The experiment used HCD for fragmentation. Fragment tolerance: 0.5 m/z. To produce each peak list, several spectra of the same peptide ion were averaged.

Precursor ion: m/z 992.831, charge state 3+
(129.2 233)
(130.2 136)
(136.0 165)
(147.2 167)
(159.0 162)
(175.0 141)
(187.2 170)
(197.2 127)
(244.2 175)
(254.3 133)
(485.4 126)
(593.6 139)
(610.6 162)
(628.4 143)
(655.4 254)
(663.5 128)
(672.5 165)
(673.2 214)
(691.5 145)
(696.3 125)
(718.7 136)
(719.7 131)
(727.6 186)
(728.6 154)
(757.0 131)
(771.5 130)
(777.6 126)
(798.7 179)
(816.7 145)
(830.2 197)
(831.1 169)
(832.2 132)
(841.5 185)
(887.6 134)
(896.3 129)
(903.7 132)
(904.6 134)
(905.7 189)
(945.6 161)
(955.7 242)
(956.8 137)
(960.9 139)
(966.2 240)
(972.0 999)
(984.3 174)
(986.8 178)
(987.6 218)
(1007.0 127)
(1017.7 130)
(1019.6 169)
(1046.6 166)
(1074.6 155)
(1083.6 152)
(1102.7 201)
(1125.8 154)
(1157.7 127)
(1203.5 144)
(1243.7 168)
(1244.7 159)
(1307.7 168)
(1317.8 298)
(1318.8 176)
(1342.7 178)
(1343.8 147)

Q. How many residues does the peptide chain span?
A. Number of residues: 25.

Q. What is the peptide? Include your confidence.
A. RNLTGIWNFTNPGVVSHNEILEM(ox)YR [0.99]

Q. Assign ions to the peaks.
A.
- b11, 1317.8
- b6, 655.4
- b8, 955.7
- a1, 129.2
- b9, 1102.7
- y5 or b13-H2O^2+, 727.6
- b7, 841.5
- b11 iso1, 1318.8
- y10, 1307.7
- imm W, 159.0
- b20^2+, 1125.8
- y8, 1083.6
- b10 or y9-NH3, 1203.5
- y1, 175.0
- b8 iso1, 956.8
- y15^2+, 887.6
- b2-NH3, 254.3
- b4 or y3, 485.4

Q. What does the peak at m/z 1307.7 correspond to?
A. Assignment for m/z 1307.7: y10, i.e. the last 10 residues (SHNEILEMYR), charge 1+.